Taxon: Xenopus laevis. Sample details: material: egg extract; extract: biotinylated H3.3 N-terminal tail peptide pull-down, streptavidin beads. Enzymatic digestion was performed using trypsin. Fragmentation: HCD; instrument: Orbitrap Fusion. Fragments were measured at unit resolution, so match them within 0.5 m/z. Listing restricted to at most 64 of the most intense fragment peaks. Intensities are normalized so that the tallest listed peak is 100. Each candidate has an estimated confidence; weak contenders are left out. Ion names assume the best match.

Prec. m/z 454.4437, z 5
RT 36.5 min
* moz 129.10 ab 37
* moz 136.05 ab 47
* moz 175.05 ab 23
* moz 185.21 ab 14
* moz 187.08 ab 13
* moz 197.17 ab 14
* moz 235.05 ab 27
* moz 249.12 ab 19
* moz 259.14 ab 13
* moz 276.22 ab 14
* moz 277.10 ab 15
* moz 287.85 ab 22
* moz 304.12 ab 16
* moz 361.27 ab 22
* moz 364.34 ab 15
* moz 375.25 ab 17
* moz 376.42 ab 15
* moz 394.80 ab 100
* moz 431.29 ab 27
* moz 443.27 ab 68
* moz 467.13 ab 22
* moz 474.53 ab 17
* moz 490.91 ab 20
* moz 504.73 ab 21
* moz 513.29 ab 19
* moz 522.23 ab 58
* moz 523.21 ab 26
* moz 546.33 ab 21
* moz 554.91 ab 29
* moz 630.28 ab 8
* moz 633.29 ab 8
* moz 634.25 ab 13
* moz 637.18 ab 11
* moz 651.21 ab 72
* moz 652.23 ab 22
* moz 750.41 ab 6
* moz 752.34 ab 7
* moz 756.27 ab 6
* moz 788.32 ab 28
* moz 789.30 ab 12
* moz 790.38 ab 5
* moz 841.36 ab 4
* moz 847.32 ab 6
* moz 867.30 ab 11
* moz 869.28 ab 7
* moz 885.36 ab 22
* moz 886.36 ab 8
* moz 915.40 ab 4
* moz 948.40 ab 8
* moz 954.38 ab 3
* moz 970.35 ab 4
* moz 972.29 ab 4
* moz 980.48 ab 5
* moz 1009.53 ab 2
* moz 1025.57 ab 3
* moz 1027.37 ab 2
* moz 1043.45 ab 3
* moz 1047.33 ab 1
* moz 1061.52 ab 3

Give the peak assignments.
y1 175.05
y2 276.22
y3 375.25
y4 522.23
y5 651.21
y6 788.32
y6^2 394.80
y7 885.36
y7^2 443.27
y8 972.29
y9 1043.45
b5^2 304.12
b8 1025.57
y2-NH3 259.14
y5-H2O 633.29
y5-NH3 634.25
y7-H2O 867.30
y8-H2O 954.38
y18-H2O^2 1061.52
b8^2 or y9-H2O^2 513.29
b9-H2O^2 or y14^3 554.91
y4 iso1 523.21
y5 iso1 652.23
y6 iso1 789.30
y7 iso1 886.36

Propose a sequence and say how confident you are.
KLDLHRDFTVASPHEFVTR [0.99]

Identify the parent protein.
acetyl-CoA carboxylase (LOC108715603, A0A1L8HZX3), residues 195 to 213.

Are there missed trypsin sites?
2 skipped, after K1 and R6.

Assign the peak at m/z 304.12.
The ion b5^2 accounts for m/z 304.12: the first 5 residues (KLDLH), charge 2+.